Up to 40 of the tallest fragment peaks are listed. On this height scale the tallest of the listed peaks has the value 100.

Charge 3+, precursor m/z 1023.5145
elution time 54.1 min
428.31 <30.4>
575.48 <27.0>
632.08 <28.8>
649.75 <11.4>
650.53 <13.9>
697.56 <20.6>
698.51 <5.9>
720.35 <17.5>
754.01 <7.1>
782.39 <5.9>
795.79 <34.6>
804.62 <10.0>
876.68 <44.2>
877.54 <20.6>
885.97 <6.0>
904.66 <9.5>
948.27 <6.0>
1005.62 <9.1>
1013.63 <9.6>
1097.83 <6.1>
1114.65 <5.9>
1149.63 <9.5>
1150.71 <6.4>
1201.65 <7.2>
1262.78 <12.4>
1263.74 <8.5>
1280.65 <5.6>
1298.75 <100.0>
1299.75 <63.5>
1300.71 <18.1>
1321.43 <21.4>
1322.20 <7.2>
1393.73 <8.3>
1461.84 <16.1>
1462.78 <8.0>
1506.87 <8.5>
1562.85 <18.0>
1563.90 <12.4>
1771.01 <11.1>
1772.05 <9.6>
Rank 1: IDEHRDQLAAIMITYPSTHGVYEPGVR
Chance of being right: 0.90
Mods: none
Theoretical neutral mass: 3067.5186 Da
Intensity explained: 86%
Neutral mass: 3067.522 Da
Assigned peaks:
428.31  y4+
575.48  b10++
632.08  b11++
697.56  b12++
720.35  y6+
754.01  b13++
795.79  b14-H2O++
804.62  b14++
876.68  y8+
877.54  y8+ isotope
885.97  b15++
1013.63  y9+
1114.65  y10+
1149.63  b10+
1150.71  b10+ isotope
1201.65  y11+
1262.78  b11+
1263.74  b11+ isotope
1280.65  y12-H2O+
1298.75  y12+
1299.75  y12+ isotope
1321.43  b23++
1393.73  b12+
1461.84  y13+
1462.78  y13+ isotope
1506.87  b13+
1562.85  y14+
1563.90  y14+ isotope
1771.01  b15+
1772.05  b15+ isotope

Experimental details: Sampled organism(s): Cutibacterium granulosum DSM 20700. The protease used was trypsin. Run on Orbitrap Fusion Lumos, fragmented with CID. The fragment scans are low resolution (about ±0.5 m/z).